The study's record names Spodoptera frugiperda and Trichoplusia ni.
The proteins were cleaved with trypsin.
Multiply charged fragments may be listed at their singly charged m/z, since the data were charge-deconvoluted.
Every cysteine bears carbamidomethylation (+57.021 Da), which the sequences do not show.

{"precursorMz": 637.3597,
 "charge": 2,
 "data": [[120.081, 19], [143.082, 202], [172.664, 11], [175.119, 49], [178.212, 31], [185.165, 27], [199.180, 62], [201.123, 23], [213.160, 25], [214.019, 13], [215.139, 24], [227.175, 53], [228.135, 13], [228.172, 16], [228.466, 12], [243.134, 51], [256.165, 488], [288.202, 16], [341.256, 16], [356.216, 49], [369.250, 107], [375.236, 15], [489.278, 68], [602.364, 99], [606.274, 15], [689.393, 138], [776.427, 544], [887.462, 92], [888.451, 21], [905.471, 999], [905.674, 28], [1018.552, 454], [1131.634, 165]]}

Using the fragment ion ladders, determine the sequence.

The neutral mass calculated from the precursor m/z 637.3597 and charge 2+ is 1272.705 Da.

From a start of water plus a proton (19.018), the y ions read from the C-terminal end:
y1 175.119: +156.101 = R
y2 288.202: +113.083 = L/I
y3 375.236: +87.034 = S
y4 489.278: +114.042 = N
y5 602.364: +113.086 = L/I
y6 689.393: +87.029 = S
y7 776.427: +87.034 = S
y8 905.471: +129.044 = E
y9 1018.552: +113.081 = L/I
y10 1131.634: +113.082 = L/I
Subtract the last y ion from the whole peptide (MH+): 142.08 = maybe A + A

Here is the b series, read from the N-terminus and starting from a proton (1.007):
b(n) 143.082: +142.075 = maybe A + A
b(n) 256.165: +113.083 = L/I
b(n) 369.250: +113.085 = L/I

Result: {142.075}LLESSLNSLR, incomplete where a mass is shown. Leu and Ile weigh the same, so both are written L.

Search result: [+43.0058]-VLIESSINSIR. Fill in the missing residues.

[+43.0058]-V accounts for the 142.075 gap (calc. 142.074).
Total: 1272.704 Da calculated, 1272.705 Da from the precursor.

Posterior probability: 85%
Identified fragments:
b1	143.08
y1	175.12
internal LI-CO	199.18
internal SI	201.12
internal IE-CO	215.14
internal LI	227.18
internal IN	228.14
a2	228.17
internal IE	243.13
b2	256.17
y2	288.20
a3	341.26
internal LIE	356.22
b3	369.25
y3	375.24
y4	489.28
y5	602.36
y6	689.39
y7	776.43
y8-H2O	887.46
y8-NH3	888.45
y8	905.47
y9	1018.55
y10	1131.63